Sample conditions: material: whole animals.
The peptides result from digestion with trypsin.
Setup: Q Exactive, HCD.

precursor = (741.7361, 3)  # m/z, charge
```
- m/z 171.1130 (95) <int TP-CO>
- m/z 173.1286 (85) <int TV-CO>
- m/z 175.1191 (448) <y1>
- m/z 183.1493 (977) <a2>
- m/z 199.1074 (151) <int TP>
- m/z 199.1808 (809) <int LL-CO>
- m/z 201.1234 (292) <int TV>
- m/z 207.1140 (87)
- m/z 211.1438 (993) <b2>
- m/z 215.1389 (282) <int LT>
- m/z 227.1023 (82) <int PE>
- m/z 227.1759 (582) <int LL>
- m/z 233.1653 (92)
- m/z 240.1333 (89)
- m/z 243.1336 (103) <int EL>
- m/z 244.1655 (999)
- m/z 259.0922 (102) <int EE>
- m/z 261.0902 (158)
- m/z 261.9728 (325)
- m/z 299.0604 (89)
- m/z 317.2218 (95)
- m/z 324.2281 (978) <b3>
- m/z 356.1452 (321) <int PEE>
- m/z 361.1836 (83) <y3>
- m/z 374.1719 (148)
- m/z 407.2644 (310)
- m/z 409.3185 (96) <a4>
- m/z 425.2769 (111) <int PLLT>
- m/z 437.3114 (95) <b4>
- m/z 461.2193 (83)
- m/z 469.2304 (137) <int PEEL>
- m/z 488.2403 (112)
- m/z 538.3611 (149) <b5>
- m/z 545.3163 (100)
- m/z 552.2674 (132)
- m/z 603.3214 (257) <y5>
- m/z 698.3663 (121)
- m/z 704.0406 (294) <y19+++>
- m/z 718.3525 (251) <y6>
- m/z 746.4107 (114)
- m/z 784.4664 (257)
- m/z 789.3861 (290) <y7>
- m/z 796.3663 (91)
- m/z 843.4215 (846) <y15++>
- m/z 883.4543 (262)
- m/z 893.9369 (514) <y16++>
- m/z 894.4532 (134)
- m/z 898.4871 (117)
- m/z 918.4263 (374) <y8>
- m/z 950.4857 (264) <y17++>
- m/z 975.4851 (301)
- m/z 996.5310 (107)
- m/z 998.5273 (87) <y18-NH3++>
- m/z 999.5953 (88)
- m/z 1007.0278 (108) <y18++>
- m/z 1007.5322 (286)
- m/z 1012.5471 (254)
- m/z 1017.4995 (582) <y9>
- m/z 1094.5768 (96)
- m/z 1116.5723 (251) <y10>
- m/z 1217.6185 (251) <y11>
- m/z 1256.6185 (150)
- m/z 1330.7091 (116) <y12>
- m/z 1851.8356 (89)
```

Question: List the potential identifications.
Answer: LPLLTPEELTVVEADNKADR - secure, 99%